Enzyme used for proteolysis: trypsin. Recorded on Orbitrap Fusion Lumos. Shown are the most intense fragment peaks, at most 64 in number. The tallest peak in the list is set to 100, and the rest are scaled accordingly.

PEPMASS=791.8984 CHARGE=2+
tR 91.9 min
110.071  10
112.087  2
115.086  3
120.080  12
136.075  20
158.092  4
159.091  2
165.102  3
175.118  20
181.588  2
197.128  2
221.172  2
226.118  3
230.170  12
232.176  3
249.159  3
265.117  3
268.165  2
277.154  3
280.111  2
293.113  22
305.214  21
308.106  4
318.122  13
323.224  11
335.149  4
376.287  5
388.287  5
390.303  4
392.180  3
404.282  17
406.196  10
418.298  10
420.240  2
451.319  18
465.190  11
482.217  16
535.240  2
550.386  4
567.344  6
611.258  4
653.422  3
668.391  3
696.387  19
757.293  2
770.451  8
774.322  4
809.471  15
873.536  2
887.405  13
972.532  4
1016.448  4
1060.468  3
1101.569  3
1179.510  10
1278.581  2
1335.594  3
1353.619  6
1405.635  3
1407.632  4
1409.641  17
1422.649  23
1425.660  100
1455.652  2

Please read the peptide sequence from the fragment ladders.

A neutral mass of 1581.782 Da follows from the precursor at m/z 791.8984 with charge 2+.

In the y series, reading runs from the C-terminus and begins at water plus a proton (19.018):
y1 175.118: +156.100 = R
y2 335.149: +160.031 = C(+57.02)
y3 482.217: +147.068 = F
y4 611.258: +129.041 = E
y5 774.322: +163.064 = Y
y6 887.405: +113.083 = L/I
y7 1016.448: +129.043 = E
y8 1179.510: +163.062 = Y
Taking the last y ion from MH+ leaves 403.28 = V with the terminal +304.21

b series (read from the N-terminus; start 1.007, a proton):
b1 404.282: +403.275 = V with the terminal +304.21
b2 567.344: +163.062 = Y
b3 696.387: +129.043 = E
b4 809.471: +113.084 = L/I
b5 972.532: +163.061 = Y
b6 1101.569: +129.037 = E
From: last b ion; to: whole peptide (MH+ - H2O); difference: 463.21 = an unresolved gap

Matched to [TMTpro]-VYEIYEFC[Carbamidomethyl]R, 1581.782 Da calc. Telling L from I takes more than these masses.

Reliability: high, 99%
Peak labels: y_1 (175.118), y_2 (335.149), y_3 (482.217), y_4 (611.258), y_5 (774.322), y_6 (887.405), y_7 (1016.448), y_8 (1179.510), b_1 (404.282), b_2 (567.344), b_3 (696.387), b_4 (809.471), b_5 (972.532), b_6 (1101.569), y_1-NH3 (158.092), y_2-NH3 (318.122), y_3-NH3 (465.190), y_5-NH3 (757.293), a_1 (376.287), a_3 (668.391), internal YEI (406.196), internal EIYE (535.240), R-NH3 immonium (112.087), F immonium (120.080), Y immonium (136.075), cleaved tag (305.214)